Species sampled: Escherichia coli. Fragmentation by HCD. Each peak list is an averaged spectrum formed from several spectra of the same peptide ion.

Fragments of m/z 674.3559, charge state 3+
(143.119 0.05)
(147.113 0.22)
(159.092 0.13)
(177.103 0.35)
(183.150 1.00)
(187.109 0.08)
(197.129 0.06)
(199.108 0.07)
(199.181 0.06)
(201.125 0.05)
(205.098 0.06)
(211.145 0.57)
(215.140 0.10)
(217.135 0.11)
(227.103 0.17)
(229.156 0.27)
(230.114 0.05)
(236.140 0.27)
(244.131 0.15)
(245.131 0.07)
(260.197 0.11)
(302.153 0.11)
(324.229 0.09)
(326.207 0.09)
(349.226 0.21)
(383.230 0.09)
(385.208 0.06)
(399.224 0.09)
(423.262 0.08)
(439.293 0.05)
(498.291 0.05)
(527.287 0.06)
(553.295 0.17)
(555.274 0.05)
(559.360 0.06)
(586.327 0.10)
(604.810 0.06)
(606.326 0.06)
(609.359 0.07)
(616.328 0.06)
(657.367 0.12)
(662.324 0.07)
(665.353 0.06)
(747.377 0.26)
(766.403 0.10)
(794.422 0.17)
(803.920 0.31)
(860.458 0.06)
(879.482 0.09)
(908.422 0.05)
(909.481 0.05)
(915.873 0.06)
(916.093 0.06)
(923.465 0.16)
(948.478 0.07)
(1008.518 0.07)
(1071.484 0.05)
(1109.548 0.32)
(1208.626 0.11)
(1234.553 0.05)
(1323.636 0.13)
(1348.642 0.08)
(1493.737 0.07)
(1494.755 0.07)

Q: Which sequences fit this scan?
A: GFPILGLDVWEHAYYLK (99%)

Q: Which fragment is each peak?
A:
147.113,y1
159.092,imm W
177.103,a2
205.098,b2
260.197,y2
302.153,b3
324.229,internal-PIL
385.208,internal-GLDV
399.224,internal-LGLD
423.262,y3
555.274,y8^2+
586.327,y4
604.810,y9^2+
606.326,y15^3+
609.359,internal-PILGLD
657.367,y5
662.324,y10^2+
747.377,y12^2+
794.422,y6
803.920,y13^2+
860.458,y14^2+
923.465,y7
1109.548,y8
1208.626,y9
1323.636,y10
1493.737,y12
1494.755,y12 13C